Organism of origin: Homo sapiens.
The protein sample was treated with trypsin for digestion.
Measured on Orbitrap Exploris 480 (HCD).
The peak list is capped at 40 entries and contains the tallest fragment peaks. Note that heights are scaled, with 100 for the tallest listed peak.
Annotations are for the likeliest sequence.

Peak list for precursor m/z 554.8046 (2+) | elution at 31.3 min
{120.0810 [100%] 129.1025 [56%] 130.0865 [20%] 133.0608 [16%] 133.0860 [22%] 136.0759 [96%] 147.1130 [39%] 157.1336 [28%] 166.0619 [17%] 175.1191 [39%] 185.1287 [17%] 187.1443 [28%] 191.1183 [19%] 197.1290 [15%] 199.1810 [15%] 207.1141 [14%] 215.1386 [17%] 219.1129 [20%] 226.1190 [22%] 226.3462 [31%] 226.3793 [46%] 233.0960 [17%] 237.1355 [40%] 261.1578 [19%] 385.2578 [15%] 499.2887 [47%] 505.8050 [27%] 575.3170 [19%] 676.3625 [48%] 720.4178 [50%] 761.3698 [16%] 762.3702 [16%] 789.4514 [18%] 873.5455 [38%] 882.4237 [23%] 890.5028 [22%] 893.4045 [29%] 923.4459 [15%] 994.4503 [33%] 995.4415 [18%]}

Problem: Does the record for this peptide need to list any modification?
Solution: None.

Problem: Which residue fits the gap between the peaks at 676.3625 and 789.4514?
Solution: They sit 113.0889 apart, and that matches leucine or isoleucine (L/I) (residue mass 113.0841).

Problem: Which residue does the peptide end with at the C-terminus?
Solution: Arginine (R).

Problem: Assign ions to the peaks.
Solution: y1 = 175.1191, y5 = 575.3170, y6 = 676.3625, y7 = 789.4514, y8 = 890.5028, b2 = 219.1129, a2 = 191.1183, immonium F = 120.0810

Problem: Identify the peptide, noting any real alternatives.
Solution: FATLTTTPTR, 0.99

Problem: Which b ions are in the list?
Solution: b2.

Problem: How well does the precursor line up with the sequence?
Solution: The m/z should be 554.8035 in theory, so the error is +2.0 ppm.

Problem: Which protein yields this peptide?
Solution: Intermembrane lipid transfer protein VPS13D (VPS13D, Q5THJ4), residues 2902 to 2911.